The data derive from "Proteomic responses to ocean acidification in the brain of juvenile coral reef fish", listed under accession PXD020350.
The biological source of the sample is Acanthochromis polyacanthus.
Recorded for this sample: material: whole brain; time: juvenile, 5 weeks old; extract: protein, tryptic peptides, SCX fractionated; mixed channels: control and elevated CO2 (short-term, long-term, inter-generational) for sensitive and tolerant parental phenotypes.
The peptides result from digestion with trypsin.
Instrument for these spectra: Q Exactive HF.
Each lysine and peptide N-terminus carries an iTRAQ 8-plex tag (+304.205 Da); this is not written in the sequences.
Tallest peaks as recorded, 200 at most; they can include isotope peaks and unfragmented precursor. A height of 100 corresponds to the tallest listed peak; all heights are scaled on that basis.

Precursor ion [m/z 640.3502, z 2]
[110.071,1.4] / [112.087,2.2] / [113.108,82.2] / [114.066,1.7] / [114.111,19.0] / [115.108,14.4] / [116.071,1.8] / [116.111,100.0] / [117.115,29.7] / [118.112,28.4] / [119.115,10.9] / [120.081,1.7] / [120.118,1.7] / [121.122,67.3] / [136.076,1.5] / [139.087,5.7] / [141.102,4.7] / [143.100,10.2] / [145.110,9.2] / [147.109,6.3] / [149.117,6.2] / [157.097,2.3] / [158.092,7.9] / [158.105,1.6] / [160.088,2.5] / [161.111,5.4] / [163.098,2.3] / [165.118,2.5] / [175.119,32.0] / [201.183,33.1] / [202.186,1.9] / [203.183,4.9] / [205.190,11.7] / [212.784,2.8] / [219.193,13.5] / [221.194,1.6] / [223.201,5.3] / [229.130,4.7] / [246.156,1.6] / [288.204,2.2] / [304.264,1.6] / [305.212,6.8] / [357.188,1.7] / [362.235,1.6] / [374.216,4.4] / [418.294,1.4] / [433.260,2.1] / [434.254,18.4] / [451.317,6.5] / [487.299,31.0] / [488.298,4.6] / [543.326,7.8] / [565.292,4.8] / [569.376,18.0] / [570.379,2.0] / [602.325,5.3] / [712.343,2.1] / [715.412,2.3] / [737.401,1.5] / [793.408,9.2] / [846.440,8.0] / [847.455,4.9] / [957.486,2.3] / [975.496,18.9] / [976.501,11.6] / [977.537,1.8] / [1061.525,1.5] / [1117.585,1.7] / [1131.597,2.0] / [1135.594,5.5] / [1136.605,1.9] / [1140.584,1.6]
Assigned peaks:
175.119 → y1 +R
246.156 → y2 +A
374.216 → y4 +GA
487.299 → y5 +L
602.325 → y6 +D
715.412 → y7 +L
846.440 → y8 +M
434.254 → b1 +E
565.292 → b2 +M
793.408 → b4 +LD
158.092 → y1-NH3
229.130 → y2-NH3
357.188 → y4-NH3
112.087 → immonium R-NH3
305.212 → cleaved tag
113.108 → reporter ion
114.111 → reporter ion
115.108 → reporter ion
116.111 → reporter ion
117.115 → reporter ion
118.112 → reporter ion
119.115 → reporter ion
120.118 → reporter ion
121.122 → reporter ion
488.298 → y5 isotope
Putative IDs:
1) EMLDLGAAR [high]
PTMs: only the fixed ones
Calculated mass: 1278.6909 Da
Precursor error: -3.9 ppm
Explained intensity: 67%
Bonds covered: 7 of 8
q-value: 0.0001
Neutral mass: 1278.686 Da